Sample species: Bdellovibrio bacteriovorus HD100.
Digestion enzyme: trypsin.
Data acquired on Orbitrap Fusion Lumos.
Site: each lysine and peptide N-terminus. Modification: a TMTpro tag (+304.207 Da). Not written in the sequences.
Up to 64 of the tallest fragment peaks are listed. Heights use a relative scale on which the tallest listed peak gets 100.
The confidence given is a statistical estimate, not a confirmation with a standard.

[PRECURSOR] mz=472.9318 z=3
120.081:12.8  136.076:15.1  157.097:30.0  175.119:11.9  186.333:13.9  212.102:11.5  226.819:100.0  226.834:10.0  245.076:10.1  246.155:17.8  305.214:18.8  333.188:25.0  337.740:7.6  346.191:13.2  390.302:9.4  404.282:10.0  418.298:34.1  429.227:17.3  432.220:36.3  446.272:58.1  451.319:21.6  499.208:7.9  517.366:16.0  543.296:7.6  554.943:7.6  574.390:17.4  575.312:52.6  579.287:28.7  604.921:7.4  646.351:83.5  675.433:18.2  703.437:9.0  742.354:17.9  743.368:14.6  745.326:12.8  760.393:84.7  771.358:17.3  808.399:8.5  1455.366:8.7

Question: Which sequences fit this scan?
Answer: LVGTYFGEAR
Confidence in the match: very high

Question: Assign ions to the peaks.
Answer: 432.220 is y4; 418.298 is b1; 579.287 is y5; 305.214 is tag ion; 675.433 is b4; 742.354 is y6; 246.155 is y2; 574.390 is b3; 517.366 is b2; 136.076 is imm. Y; 120.081 is imm. F; 175.119 is y1; 390.302 is a1

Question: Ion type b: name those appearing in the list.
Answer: b1, b2, b3 and b4.

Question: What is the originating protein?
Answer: Branched-chain amino acid transport system substrate-binding protein (livJ, Q6MGQ1), residues 359 to 368.